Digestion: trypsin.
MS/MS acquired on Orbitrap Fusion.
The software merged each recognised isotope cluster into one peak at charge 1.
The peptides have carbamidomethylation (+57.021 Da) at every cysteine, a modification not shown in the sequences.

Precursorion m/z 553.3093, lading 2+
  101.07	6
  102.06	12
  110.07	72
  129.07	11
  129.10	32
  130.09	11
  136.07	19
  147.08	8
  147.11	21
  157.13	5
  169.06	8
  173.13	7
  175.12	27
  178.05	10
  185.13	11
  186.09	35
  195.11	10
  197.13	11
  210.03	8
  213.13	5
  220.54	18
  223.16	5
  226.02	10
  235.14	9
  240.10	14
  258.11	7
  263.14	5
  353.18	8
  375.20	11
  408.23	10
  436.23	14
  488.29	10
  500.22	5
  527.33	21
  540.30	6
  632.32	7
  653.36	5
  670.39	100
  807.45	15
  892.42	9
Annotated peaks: y1 +R = 175.12 | y3 +AE = 375.20 | y6 +PVV = 670.39 | y7 +H = 807.45 | b2 +GQ = 186.09 | b4 +IH = 436.23 | y6-NH3 = 653.36 | b2-NH3 = 169.06 | a4 = 408.23 | PV internal = 197.13 | Imm-Q = 101.07 | Imm-E = 102.06 | Imm-H = 110.07
Hits:
1) GQIHPVVAER: high
Modified residues: none; Elemental formula: C48H80N16O14; Mass error: +0.1 ppm; Intensity explained: 52%; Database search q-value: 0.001; Observed mass: 1104.604 Da; Peptide ends: one end was not made by the enzyme; Order taken from the database: G1-Q2, P5-V7, A8-E9